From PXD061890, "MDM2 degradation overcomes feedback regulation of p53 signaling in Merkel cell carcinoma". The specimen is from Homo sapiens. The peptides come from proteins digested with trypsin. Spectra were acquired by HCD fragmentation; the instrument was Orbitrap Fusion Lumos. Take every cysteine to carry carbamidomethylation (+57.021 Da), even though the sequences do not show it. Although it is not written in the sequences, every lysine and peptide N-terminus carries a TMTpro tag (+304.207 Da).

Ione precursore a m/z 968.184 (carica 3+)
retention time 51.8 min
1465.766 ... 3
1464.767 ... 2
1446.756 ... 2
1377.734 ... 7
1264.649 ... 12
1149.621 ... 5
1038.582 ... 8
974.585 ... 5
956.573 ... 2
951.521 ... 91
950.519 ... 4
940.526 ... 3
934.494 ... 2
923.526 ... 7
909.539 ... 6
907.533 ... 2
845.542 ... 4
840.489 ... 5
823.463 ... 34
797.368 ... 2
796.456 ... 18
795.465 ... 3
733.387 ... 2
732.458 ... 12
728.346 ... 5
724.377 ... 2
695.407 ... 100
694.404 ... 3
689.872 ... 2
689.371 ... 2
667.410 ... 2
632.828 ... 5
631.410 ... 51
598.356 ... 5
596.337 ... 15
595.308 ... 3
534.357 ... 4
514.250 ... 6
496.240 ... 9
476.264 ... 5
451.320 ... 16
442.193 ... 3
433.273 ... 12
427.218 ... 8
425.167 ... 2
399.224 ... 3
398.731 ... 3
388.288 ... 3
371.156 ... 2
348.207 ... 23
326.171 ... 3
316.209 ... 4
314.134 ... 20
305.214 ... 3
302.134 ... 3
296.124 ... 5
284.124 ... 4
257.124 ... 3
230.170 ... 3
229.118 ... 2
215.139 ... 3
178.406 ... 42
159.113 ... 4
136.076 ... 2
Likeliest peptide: QYVQQPTDLSVDSVELTPM(ox)K (99%)
Molecular formula: C115[13C]14H210N26[15N]4O42S
Calculated monoisotopic mass: 2901.5291 Da
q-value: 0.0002
Taxon: Homo sapiens
Stretches of unproven order: P6-T7, V11-V14
Fragment annotation:
mz,ion
136.076,immonium Y
215.139,internal-LT
229.118,internal-DL
257.124,internal-QQ
284.124,internal-SVD-H2O
296.124,internal-PTD-H2O
302.134,internal-SVD
305.214,tag ion
314.134,internal-PTD
316.209,y3-CH4SO^2+
348.207,y3^2+
398.731,y4^2+
427.218,internal-PTDL
433.273,b1
442.193,internal-QPTD
451.320,y1
514.250,internal-PTDLS
534.357,y2-CH4SO
596.337,b2
598.356,y2
631.410,y3-CH4SO
667.410,a3
695.407,b3
732.458,y4-CH4SO
795.465,a4
796.456,y4
823.463,b4
845.542,y5-CH4SO
909.539,y5
923.526,a5
934.494,b5-NH3
951.521,b5
974.585,y6-CH4SO
1038.582,y6
1149.621,b7
1264.649,b8
1377.734,b9
1446.756,b10-H2O
1464.767,b10
1465.766,b10 M+1